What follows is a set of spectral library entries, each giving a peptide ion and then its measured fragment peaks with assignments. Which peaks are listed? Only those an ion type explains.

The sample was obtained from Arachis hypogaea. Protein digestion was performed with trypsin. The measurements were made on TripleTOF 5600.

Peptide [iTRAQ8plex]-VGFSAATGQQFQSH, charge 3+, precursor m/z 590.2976
```
110.072 40.7 = imm. H
156.077 44.1 = y1
159.076 14.0 = int(SA)
243.109 44.1 = y2
305.211 32.2 = cleaved tag
371.168 23.0 = y3
376.287 19.4 = a1
404.279 100.0 = b1
461.302 53.0 = b2
518.245 20.5 = y4
608.365 33.6 = b3
629.266 18.5 = y5-NH3
677.400 19.5 = b4-H2O
695.393 46.2 = b4
748.437 16.5 = b5-H2O
766.430 41.8 = b5
831.365 17.5 = y7
837.475 17.5 = b6
```
Estimated probability: 0.99

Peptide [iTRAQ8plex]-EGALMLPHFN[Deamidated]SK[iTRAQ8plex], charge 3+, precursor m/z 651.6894
```
305.212 22.3 = cleaved tag
451.315 100.0 = y1
491.284 23.0 = b2
517.781 18.4 = y6++
538.344 23.1 = y2
562.316 76.4 = b3
675.406 40.8 = b4
778.440 19.2 = a5
800.435 62.6 = y4
806.434 70.6 = b5
919.499 33.3 = y5-H2O
```
Estimated probability: 0.95

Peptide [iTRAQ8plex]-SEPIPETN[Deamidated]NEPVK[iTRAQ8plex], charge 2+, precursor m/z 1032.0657
```
305.213 21.4 = cleaved tag
451.326 15.7 = y1
521.278 68.0 = b2
618.330 25.6 = b3
647.438 52.7 = y3
731.417 100.0 = b4
758.458 13.6 = y4-H2O
776.476 13.7 = y4
890.542 37.3 = y5
1005.546 36.1 = y6
1023.036 33.6 = precursor-H2O++
1058.571 24.3 = b7
1106.604 24.9 = y7
1173.601 40.8 = b8
1332.679 27.3 = y9
```
Estimated probability: 0.90
Lower-ranked matches: [iTRAQ8plex]-SEPIPETNN[Deamidated]EPVK[iTRAQ8plex]	0.10

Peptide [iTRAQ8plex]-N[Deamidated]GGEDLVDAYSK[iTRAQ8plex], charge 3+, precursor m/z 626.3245
```
136.077 29.4 = imm. Y
215.103 3.9 = int(VD)
305.213 8.5 = cleaved tag
420.237 23.5 = b1
451.315 26.7 = y1
477.259 5.4 = b2
534.276 5.6 = b3
538.347 43.5 = y2
663.329 14.9 = b4
701.410 15.4 = y3
772.444 4.3 = y4
778.345 100.0 = b5
887.460 13.2 = y5
891.429 33.0 = b6
990.493 4.7 = b7
1105.509 6.6 = b8
1176.565 3.8 = b9
```
Estimated probability: 0.99